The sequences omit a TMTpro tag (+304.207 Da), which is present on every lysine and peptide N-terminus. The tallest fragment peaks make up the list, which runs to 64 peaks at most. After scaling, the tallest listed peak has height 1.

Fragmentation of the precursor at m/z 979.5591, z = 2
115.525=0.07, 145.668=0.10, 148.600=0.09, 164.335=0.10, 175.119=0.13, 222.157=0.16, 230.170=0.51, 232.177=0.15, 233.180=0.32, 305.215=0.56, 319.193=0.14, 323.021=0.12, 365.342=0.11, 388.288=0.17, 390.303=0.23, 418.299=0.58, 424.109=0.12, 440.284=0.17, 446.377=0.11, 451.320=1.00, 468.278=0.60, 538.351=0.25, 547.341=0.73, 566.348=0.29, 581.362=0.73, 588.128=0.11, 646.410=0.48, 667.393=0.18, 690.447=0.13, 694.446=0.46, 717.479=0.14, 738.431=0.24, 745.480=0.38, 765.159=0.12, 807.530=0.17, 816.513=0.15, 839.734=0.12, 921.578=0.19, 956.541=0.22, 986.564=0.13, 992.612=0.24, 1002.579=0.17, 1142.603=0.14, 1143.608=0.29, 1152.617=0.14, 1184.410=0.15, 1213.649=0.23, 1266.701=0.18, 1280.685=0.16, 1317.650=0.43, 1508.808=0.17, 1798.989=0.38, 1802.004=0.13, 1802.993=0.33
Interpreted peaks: y_1 = 451.320, y_2 = 566.348, y_5 = 956.541, y_7 = 1142.603, y_8 = 1213.649, b_1 = 418.299, b_2 = 547.341, b_3 = 646.410, b_4 = 745.480, b_5 = 816.513, b_7 = 1002.579, a_1 = 390.303, a_4 = 717.479, whole tag = 305.215
Matches:
1) IEVVAGEYNIDK (99%)
Mods: only the fixed ones
Mass error: +1.0 ppm
Share of listed intensity explained: 38%
From protein: Coagulation factor IX (F9, P16294)
Location: 285-296
Measured neutral mass: 1957.104 Da
Stretches of unproven order: G6-E7, Y8-I10

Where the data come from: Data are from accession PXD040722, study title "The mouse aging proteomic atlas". The sample was prepared from Mus musculus. The sample: strain: C57BL/6J; genotype: wild type; mixed in run: ages 6, 15, 24 and 30 months. Digest: trypsin. Mass spectrometer used: Orbitrap Fusion Lumos.